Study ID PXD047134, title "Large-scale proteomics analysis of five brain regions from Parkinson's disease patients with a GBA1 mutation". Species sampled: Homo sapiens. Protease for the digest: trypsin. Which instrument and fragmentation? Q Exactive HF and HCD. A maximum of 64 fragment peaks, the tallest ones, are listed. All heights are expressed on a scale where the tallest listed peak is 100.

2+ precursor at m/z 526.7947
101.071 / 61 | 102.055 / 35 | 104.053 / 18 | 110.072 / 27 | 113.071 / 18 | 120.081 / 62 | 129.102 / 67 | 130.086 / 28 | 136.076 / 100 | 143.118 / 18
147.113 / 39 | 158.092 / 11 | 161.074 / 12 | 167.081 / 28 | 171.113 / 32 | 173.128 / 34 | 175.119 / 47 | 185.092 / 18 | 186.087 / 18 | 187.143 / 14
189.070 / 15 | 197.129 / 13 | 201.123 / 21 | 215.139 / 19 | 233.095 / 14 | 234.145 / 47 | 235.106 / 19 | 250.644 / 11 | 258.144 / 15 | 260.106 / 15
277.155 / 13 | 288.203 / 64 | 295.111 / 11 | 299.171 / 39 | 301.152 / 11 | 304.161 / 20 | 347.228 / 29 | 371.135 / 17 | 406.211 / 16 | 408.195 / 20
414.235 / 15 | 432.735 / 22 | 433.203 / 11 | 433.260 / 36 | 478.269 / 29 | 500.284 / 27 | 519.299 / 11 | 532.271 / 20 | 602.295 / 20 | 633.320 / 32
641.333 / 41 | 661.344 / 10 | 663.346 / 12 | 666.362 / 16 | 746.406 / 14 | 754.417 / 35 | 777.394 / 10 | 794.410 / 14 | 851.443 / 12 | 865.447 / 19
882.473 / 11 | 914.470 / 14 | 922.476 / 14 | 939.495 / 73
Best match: IGQLYMISK (confidence 99%)
Modifications: none; Elemental formula: C48H81N11O13S; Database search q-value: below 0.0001; Source protein: Cytoplasmic phosphatidylinositol transfer protein 1 (PITPNC1, Q9UKF7); Residues: 19-27
Explained peaks: 136.076 (immonium Y), 939.495 (y8), 129.102 (y1-H2O), 101.071 (immonium Q), 234.145 (y2), 641.333 (y5), 299.171 (b3), 147.113 (y1), 754.417 (y6), 171.113 (b2), 478.269 (y4), 347.228 (y3), 130.086 (y1-NH3), 432.735 (y7-H2O²⁺), 408.195 (LYM internal), 865.447 (y7-NH3), 143.118 (a2), 104.053 (immonium M), 922.476 (y8-NH3), 882.473 (y7)
Probable co-eluting peptide: KVAGMDVELTVEER [z=3] - 175.119 (y1), 304.161 (y2), 433.203 (y3), 532.271 (y4), 602.295 (b6), 633.320 (y5), 746.406 (y6)